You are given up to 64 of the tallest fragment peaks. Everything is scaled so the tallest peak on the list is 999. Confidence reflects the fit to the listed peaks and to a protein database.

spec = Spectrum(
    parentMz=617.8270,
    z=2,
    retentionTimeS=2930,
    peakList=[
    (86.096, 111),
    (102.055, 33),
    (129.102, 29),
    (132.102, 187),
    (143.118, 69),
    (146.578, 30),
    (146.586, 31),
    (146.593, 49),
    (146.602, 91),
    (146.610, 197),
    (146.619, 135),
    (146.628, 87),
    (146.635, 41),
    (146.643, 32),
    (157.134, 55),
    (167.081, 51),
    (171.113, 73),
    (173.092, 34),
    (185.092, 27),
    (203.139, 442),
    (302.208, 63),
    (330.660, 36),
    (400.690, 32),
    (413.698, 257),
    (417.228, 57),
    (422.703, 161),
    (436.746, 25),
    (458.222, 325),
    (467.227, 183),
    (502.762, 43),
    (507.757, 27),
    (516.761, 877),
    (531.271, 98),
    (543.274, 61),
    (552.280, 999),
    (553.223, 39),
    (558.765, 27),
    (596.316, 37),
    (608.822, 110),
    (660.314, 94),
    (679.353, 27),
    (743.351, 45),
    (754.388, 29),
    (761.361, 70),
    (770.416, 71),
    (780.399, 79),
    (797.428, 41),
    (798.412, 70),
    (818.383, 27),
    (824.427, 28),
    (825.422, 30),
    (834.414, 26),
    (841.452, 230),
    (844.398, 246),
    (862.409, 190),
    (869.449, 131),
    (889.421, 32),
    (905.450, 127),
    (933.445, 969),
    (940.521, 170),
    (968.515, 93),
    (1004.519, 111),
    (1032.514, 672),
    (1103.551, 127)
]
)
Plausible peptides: {"RLM(+15.99)NETTAVAL": "99%"}
Modified residues: oxidation on M3
Monoisotopic mass: 1233.6387 Da
Intensity explained: 77%
Measured neutral mass: 1233.639 Da
Assignments: y1 +L at 132.10, y2 +A at 203.14, y3 +V at 302.21, b3 +RLM(+15.99) at 417.23, b4 +N at 531.27, b5 +E at 660.31, b5²⁺ at 330.66, b6 +T at 761.36, b7 +T at 862.41, b8 +A at 933.45, b8²⁺ at 467.23, b9 +V at 1032.51, b9²⁺ at 516.76, b10 +A at 1103.55, b10²⁺ at 552.28, b5-CH4SO at 596.32, b6-H2O at 743.35, b7-CH4SO at 798.41, b7-H2O at 844.40, b7-H2O²⁺ at 422.70, b8-CH4SO at 869.45, b8-H2O²⁺ at 458.22, b9-CH4SO at 968.52, b9-H2O²⁺ at 507.76, b10-H2O²⁺ at 543.27, a7 at 834.41, a8 at 905.45, a9 at 1004.52, precursor-H2O²⁺ at 608.82, internal AV-CO at 143.12, internal AV at 171.11, internal TA at 173.09, imm. L/I at 86.10, imm. E at 102.06

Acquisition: The sample derives from Homo sapiens. Experimental condition: run type: fraction series; strain: SK-N-MC expressing HLA-A*02:01; material: cells; health: Ewing sarcoma; treatment: interferon gamma; dose: 100 IU/mL; time: 24 h; extract: HLA class I peptides (bb7.2 immunoprecipitation); fraction: 6. There was no protease digestion in this experiment. The mass spectrometer used was Orbitrap Fusion, with HCD as the fragmentation method.